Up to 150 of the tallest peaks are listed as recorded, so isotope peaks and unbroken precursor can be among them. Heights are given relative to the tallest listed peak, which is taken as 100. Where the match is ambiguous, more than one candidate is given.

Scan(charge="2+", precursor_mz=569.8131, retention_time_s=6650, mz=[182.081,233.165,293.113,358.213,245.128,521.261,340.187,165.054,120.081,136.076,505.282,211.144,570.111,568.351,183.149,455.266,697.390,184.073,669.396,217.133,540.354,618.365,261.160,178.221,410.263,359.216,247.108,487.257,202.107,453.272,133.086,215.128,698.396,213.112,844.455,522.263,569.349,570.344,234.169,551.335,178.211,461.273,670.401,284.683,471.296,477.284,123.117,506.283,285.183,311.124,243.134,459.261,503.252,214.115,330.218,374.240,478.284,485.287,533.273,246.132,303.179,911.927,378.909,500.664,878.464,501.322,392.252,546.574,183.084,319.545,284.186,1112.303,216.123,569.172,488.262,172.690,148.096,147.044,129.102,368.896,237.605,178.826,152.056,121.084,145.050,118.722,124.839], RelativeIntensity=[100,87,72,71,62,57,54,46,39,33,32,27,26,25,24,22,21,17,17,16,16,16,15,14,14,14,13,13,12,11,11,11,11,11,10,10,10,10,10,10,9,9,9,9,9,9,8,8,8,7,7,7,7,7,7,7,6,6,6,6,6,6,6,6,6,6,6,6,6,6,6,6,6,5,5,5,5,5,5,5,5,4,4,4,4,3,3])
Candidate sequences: {"FIPFLPLEY": "99%"}
Elemental formula: C60H83N9O13; Precursor mass error: +0.5 ppm
Fragment annotation: 120.081 imm(F), 121.084 imm(F) M+1, 136.076 imm(Y), 182.081 y1, 183.084 y1 M+1, 183.149 internal IP-CO, 211.144 internal IP, 217.133 internal PF-CO, 233.165 a2, 234.169 a2 M+1, 243.134 internal LE, 245.128 internal PF, 246.132 internal PF M+1, 261.160 b2, 293.113 y2-H2O, 311.124 y2, 330.218 a3, 340.187 internal PLE, 358.213 b3, 359.216 b3 M+1, 453.272 internal LPLE, 455.266 internal PFLP, 471.296 internal IPFL, 477.284 a4, 503.252 y4-H2O, 505.282 b4, 506.283 b4 M+1, 521.261 y4, 522.263 y4 M+1, 568.351 internal PFLPL, 569.349 internal PFLPL M+1, 618.365 b5, 697.390 internal PFLPLE, 698.396 internal PFLPLE M+1, 878.464 y7

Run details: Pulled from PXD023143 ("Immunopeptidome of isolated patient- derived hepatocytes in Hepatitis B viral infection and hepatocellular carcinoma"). The sample comes from Homo sapiens. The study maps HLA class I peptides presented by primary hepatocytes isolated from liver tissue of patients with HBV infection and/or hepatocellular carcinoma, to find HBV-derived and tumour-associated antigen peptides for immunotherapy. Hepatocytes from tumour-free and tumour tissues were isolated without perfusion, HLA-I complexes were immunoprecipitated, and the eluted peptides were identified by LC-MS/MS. Sample conditions: extract: HLA-I bound peptides (immunoprecipitation). No protease digestion was performed before the peptides were measured. Fragmentation: HCD; instrument: Orbitrap Fusion Lumos.